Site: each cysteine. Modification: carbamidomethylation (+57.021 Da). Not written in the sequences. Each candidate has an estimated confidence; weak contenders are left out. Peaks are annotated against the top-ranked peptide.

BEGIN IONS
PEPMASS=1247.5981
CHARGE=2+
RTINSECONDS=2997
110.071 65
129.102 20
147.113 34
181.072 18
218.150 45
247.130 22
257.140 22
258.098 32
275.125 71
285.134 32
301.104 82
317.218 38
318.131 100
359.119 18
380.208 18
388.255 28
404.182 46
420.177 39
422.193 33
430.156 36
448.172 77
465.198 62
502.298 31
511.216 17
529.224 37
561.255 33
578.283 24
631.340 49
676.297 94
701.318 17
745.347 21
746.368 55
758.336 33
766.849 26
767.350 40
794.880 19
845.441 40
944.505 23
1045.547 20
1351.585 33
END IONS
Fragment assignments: b2 (318.131); H immonium (110.071); b3 (465.198); y7 (746.368); y6 (631.340); y2 (218.150); y8 (845.441); b13-H2O++ isotope (767.350); y3 (317.218); internal DENA (430.156); y1 (147.113); internal HF (285.134); y5 (502.298); y4 (388.255); b13-H2O++ (766.849); b4 (578.283); y9 (944.505); internal HF-CO (257.140); y1-H2O (129.102); y10 (1045.547); internal DEN (359.119); b1 (181.072)
Putative peptide: (+43.01)-HHFLGTSTFSQYTVVDENAVAK
ID confidence: very strong, 99%
PTMs: carbamylation on the N-terminus
Molecular formula: C111H164N30O36
Matched intensity: 53%
Neutral mass: 2493.182 Da
Residues the ladder does not order: G5-Y12

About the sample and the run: Derived from Homo sapiens. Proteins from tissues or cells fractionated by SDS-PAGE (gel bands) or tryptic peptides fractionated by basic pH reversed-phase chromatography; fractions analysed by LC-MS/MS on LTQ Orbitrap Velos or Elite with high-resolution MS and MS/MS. Recorded for this sample: clinical group: histologically normal; time: adult; material: liver; extract: basic reversed-phase peptide fractionation; method: basic reversed-phase fractionation, LTQ Orbitrap Velos; fraction: 19. Fragmentation type: HCD.